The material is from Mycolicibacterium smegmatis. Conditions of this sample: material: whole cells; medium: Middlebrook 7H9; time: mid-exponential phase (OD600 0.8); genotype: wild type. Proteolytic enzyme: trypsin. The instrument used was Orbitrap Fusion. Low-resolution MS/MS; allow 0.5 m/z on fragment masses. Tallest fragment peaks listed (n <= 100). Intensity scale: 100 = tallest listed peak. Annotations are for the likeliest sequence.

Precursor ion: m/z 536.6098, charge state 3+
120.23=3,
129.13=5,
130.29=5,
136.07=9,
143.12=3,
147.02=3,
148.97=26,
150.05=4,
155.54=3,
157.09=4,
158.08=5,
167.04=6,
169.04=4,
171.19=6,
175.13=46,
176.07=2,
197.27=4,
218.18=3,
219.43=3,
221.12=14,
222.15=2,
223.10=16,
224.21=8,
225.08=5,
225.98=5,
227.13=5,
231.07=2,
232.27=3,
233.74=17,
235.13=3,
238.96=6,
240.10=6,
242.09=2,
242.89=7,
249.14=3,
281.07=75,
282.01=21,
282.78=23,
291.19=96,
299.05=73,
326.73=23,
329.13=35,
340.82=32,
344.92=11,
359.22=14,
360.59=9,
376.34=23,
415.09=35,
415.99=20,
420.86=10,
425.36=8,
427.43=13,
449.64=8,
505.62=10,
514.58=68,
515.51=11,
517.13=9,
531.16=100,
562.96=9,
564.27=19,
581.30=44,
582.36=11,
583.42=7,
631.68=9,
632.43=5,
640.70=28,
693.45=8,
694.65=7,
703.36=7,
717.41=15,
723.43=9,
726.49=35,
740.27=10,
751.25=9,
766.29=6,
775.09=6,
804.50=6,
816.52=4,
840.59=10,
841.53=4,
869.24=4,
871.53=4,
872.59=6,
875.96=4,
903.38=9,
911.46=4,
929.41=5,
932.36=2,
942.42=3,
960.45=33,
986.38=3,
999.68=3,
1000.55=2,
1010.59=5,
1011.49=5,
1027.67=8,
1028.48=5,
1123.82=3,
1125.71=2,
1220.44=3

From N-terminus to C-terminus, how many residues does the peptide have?
The peptide is 13 residues long.

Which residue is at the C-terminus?
R = arginine.

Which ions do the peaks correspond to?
[(175.13, "y(1)"), (1027.67, "y(8)"), (640.70, "y(10)(2+)"), (726.49, "y(12)(2+)"), (329.13, "b(3)"), (233.74, "b(4)(2+)"), (340.82, "b(6)(2+)"), (751.25, "b(7)"), (376.34, "b(7)(2+)"), (449.64, "b(8)(2+)"), (158.08, "y(1)-NH3"), (693.45, "y(5)-NH3"), (562.96, "y(9)-H2O(2+)"), (129.13, "a(1)"), (291.19, "b(5)(2+) or y(4)(2+)"), (427.43, "y(10)(3+) or y(3)-NH3"), (514.58, "y(8)(2+) or b(9)(2+)"), (564.27, "b(5)-NH3 or y(4)-NH3"), (581.30, "y(4) or b(5)"), (717.41, "b(12)(2+) or y(12)-H2O(2+)"), (1028.48, "y(8) M+1")]

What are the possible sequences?
RGDHDVAFEHLRR 99%

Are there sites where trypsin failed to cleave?
n = 2; after R1 and R12.

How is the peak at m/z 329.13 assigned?
For m/z 329.13, the assignment is b(3): the first 3 residues (RGD), charge 1+.

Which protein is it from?
Tetratricopeptide TPR_2 (MSMEI_3492, I7FER1), residues 450 to 462; number of other genes with the same peptide: 1.

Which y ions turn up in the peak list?
y1, y8, y10 and y12.